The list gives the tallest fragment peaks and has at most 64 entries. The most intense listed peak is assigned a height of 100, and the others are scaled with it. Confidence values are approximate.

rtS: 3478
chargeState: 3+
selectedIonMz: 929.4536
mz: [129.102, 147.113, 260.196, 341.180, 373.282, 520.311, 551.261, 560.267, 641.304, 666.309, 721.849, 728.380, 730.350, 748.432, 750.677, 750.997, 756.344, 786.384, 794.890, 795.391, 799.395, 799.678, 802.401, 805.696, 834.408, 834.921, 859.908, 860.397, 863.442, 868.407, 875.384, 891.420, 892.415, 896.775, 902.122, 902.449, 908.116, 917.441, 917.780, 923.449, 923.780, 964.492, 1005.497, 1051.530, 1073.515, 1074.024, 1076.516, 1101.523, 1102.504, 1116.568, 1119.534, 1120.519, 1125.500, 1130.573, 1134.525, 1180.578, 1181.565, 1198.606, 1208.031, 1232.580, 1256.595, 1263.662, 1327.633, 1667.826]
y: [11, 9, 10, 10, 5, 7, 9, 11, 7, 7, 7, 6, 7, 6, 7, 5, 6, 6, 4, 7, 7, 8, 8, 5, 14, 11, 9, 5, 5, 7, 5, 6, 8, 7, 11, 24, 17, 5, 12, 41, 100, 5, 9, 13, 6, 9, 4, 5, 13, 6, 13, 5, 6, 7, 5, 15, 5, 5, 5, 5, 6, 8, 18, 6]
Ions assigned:
m/z 147.113: y1
m/z 260.196: y2
m/z 373.282: y3
m/z 520.311: y4
m/z 748.432: y6
m/z 863.442: y7
m/z 964.492: y8
m/z 1051.530: y9
m/z 1180.578: y10
m/z 1327.633: y11
m/z 728.380: y12++
m/z 1667.826: y14
m/z 834.408: y14++
m/z 891.420: y15++
m/z 1073.515: y18++
m/z 1198.606: y20++
m/z 799.395: y20+++
m/z 641.304: b5
m/z 892.415: b7
m/z 1005.497: b8
m/z 1119.534: b9
m/z 560.267: b9++
m/z 666.309: b11++
m/z 730.350: b12++
m/z 868.407: b14++
m/z 1076.516: b18++
m/z 129.102: y1-H2O
m/z 875.384: b7-NH3
m/z 1101.523: b9-H2O
m/z 1102.504: b9-NH3
m/z 551.261: b9-H2O++
m/z 721.849: b12-NH3++
m/z 794.890: b13-H2O++
m/z 795.391: b13-NH3++
m/z 859.908: b14-NH3++
m/z 1125.500: b19-NH3++
m/z 908.116: precursor-CH4SO+++
m/z 923.449: precursor-H2O+++
m/z 923.780: precursor-NH3+++
m/z 341.180: int. PDK
m/z 1074.024: y18++ M+1
Suggested sequence: QFDHLNHLNPDKFESTDLDM(+15.99)LIK, 0.99
Modified residues: oxidation on M20
Error: +0.3 ppm
Intensity explained: 73%
Bonds covered: 17 of 22
From protein: Nucleobindin-2 (NUCB2, P80303)
Position in protein: 138-160
Taxon: Homo sapiens

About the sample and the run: Species: Homo sapiens. Protease for the digest: trypsin. Fragmentation: HCD.